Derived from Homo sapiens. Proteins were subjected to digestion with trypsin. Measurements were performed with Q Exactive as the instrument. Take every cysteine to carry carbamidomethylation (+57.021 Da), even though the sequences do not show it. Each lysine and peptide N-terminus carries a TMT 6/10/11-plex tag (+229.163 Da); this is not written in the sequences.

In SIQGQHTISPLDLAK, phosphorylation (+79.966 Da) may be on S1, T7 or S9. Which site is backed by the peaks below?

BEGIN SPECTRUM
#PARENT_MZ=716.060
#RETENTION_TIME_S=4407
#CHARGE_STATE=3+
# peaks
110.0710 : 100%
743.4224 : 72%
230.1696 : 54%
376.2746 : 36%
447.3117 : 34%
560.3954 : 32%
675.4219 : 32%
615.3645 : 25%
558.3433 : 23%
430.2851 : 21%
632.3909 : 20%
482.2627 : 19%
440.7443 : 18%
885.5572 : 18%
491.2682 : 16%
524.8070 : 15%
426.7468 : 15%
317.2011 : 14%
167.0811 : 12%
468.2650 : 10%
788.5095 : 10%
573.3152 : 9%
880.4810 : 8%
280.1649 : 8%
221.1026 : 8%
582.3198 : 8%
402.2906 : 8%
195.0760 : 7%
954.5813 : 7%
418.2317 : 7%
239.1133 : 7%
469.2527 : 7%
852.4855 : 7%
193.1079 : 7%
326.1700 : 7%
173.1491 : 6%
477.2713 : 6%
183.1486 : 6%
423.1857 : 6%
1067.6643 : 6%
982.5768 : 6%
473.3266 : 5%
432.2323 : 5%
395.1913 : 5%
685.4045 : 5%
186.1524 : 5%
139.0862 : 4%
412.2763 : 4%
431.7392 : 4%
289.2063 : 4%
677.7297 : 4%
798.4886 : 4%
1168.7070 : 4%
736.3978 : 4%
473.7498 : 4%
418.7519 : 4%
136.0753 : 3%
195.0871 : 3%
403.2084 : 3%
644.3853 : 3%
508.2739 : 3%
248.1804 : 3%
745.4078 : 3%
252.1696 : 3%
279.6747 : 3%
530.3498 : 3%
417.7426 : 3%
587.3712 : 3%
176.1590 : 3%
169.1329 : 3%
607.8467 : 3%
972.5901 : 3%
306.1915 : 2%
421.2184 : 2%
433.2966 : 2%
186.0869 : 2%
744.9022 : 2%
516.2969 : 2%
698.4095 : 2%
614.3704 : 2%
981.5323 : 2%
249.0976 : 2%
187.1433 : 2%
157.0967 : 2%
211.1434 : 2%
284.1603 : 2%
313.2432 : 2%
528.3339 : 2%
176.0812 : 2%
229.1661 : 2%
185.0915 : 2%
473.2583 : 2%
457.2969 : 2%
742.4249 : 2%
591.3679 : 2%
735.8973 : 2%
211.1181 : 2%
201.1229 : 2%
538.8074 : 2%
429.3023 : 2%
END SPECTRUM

The peptide is SIQGQHTIS(ph)PLDLAK, with the modification on S9. S9, not T7, is consistent with b(7) 2+ at 491.2682 and b(7) at 981.5323. Fits S9, not S1: b(3) at 558.3433, b(4) at 615.3645 and b(5) at 743.4224.

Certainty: probable, 95%
Other possibilities: SIQGQHT(ph)ISPLDLAK, outside chance, 5%
Annotated peaks under the best match: {"y(1)": 376.2746, "y(2)": 447.3117, "y(3)": 560.3954, "y(4)": 675.4219, "y(5)": 788.5095, "y(6)": 885.5572, "b(1)": 317.2011, "b(2)": 430.2851, "b(3)": 558.3433, "b(4)": 615.3645, "b(5)": 743.4224, "b(6)": 880.4810, "b(6) 2+": 440.7443, "b(7)": 981.5323, "b(7) 2+": 491.2682, "y(2)-H2O": 429.3023, "y(7)-H3PO4": 954.5813, "y(8)-H3PO4": 1067.6643, "y(9)-H3PO4": 1168.7070, "b(2)-H2O": 412.2763, "b(6)-H2O 2+": 431.7392, "b(6)-NH3 2+": 432.2323, "b(7)-H2O 2+": 482.2627, "b(8)-H2O 2+": 538.8074, "b(9)-H3PO4 2+": 582.3198, "b(12)-H3PO4 2+": 744.9022, "a(1)": 289.2063, "a(2)": 402.2906, "a(3)": 530.3498, "a(4)": 587.3712, "a(6)": 852.4855, "PL-CO internal": 183.1486, "QG internal": 186.0869, "HT-CO internal": 211.1181, "PL internal": 211.1434, "HT-H2O internal": 221.1026, "HT internal": 239.1133, "PLD internal": 326.1700, "immonium H": 110.0710, "cleaved tag": 230.1696, "b(12)-H3PO4 2+ isotope": 745.4078}